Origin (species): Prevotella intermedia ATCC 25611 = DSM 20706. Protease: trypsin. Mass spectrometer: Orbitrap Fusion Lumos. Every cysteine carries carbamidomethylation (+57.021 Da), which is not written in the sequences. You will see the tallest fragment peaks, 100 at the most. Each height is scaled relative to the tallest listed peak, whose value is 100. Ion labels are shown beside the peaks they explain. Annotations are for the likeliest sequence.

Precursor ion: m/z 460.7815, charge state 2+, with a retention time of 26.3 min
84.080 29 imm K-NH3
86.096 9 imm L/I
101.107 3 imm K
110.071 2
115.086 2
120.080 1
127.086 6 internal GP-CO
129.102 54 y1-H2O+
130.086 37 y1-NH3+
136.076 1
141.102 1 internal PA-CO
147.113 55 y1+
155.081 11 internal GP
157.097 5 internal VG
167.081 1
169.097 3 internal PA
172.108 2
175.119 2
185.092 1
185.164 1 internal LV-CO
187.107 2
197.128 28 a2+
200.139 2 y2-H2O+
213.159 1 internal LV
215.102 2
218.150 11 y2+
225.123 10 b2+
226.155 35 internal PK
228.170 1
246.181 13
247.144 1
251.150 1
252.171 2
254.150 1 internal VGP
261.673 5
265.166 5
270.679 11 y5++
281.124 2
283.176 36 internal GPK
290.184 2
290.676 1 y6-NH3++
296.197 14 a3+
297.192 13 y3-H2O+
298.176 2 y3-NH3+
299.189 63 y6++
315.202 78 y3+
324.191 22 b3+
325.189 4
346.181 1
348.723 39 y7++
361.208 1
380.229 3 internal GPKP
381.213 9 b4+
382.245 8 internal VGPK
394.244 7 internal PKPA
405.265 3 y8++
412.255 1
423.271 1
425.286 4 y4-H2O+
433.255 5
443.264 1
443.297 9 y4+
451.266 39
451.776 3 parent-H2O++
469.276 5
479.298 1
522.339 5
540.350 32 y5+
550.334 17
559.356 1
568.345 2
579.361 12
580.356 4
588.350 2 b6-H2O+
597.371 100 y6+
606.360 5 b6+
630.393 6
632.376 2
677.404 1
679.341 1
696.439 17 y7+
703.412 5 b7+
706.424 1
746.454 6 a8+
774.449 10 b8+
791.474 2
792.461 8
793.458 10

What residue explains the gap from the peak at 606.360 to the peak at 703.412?
The distance between the peaks is 97.052, which fits the residue mass of proline (P), 97.053.

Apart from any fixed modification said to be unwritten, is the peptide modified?
Yes, this peptide carries cyclisation to pyroglutamate on the N-terminus.

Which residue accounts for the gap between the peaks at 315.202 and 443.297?
Peak-to-peak difference 128.095; matches lysine (K), residue mass 128.095.

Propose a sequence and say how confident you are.
(-18.01)-ELVGPKPAK - very likely

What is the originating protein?
Lipoprotein (CLI71_01765, A0A2A6EI64), residues 38 to 46; the same sequence is also encoded elsewhere (other genes: 8).

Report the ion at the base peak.
Peak at m/z 597.371, assigned y6+: the last 6 residues (GPKPAK), charge 1+.

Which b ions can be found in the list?
b2, b3, b4, b6, b7 and b8.